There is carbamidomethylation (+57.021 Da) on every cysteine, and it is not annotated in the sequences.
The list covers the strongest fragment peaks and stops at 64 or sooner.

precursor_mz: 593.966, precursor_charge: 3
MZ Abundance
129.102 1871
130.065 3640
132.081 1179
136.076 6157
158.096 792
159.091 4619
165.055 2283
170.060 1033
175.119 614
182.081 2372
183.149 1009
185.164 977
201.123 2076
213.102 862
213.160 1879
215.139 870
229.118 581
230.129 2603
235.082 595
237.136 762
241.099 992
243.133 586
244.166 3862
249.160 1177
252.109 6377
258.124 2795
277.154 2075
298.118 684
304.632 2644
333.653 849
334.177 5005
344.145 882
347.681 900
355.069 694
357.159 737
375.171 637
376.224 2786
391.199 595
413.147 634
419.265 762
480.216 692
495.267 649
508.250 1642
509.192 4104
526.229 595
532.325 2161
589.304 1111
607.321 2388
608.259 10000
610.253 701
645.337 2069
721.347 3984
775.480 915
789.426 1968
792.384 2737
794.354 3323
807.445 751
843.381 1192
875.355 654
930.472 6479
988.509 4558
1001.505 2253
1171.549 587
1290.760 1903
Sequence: HNPCVLAPTTAHVSLY (very likely, 90%)
Backbone bonds with an ion: 6 of 15 | Neutral mass: 1778.876 Da | Termini: one end was not made by the enzyme | Order not fixed by the main ion series: H1-N2, P3-C4, P8-L15
Annotation: {"182.081": "y1", "988.509": "y9", "252.109": "b2", "509.192": "b4", "608.259": "b5", "304.632": "b5(2+)", "721.347": "b6", "792.384": "b7", "277.154": "y2-H2O", "235.082": "b2-NH3", "357.159": "internal PCV", "508.250": "internal PTTAH", "607.321": "internal PTTAHV", "136.076": "immonium Y"}

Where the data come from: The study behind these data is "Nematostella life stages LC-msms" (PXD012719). Source organism: Nematostella vectensis. Cleavage enzyme: trypsin. Recorded on Q Exactive. Charge deconvolution was applied to those fragments whose charge was readable.